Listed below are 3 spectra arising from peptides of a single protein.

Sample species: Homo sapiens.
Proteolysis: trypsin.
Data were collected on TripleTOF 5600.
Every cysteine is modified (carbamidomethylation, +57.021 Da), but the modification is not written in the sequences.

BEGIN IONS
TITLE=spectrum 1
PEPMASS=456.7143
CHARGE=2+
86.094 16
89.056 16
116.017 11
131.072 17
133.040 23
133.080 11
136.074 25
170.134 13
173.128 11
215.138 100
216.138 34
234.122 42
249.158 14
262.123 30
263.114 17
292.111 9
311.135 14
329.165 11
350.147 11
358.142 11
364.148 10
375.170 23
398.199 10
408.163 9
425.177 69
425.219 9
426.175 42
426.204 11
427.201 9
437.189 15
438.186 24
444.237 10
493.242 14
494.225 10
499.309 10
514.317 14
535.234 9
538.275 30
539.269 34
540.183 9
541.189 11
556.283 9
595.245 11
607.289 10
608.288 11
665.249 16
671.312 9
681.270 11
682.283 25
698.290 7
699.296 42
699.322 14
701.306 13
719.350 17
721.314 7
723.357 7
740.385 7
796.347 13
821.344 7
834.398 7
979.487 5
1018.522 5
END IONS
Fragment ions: y2 (215.138), y3 (375.170), b2 (262.123), b3 (425.177), b4 (538.275), b5 (698.290), b3-NH3 (408.163), b5-NH3 (681.270), a2 (234.122), imm(L/I) (86.094), imm(Y) (136.074)
Candidate: NFYLCPV [highly likely, 95%]

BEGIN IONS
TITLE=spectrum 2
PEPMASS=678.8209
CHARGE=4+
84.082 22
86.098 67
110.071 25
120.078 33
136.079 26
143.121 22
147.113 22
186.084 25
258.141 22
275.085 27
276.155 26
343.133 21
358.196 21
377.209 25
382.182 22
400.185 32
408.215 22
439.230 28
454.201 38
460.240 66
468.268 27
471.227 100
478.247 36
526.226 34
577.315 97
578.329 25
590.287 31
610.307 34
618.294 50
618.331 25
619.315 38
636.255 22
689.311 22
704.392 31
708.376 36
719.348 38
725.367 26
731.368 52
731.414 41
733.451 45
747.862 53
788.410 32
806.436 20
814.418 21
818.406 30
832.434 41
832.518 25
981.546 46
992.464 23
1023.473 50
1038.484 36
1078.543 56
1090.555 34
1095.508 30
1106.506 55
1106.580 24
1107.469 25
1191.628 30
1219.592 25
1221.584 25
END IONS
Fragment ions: y1 (147.113), y2 (276.155), y3 (377.209), y4 (478.247), y5 (577.315), y9 (1023.473), y22++ (1221.584), b2++ (136.079), b4 (471.227), b5 (618.294), b7 (832.434), b8 (992.464), b9 (1106.506), b10 (1219.592), b10++ (610.307), y2-H2O (258.141), y4-H2O (460.240), b4-NH3 (454.201), b7-H2O (814.418), PTSN internal (400.185), imm(K-NH3) (84.082), imm(L/I) (86.098), imm(F) (120.078)
Candidate: RNAEFLTCNIPTSNASNNMVTTEK [almost certain, 98%]

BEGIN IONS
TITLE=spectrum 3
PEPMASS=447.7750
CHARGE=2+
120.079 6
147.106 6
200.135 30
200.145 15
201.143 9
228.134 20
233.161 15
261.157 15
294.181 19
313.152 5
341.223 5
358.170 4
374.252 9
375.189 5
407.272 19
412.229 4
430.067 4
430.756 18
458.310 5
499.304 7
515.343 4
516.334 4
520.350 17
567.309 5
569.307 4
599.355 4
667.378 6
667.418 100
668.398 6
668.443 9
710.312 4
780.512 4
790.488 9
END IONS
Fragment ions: y2 (294.181), y3 (407.272), y4 (520.350), y5 (667.418), y6 (780.512), b2 (228.134), imm(F) (120.079)
Candidate: NIFLLFK [almost certain, 99%]

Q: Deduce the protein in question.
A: Double-stranded RNA-specific adenosine deaminase (ADAR, P55265).

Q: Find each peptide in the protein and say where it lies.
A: RNAEFLTCNIPTSNASNNMVTTEK (385-408), NIFLLFK (1160-1166), NFYLCPV (1220-1226).

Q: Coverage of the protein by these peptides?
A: 38 of 1226 residues, which is 3%.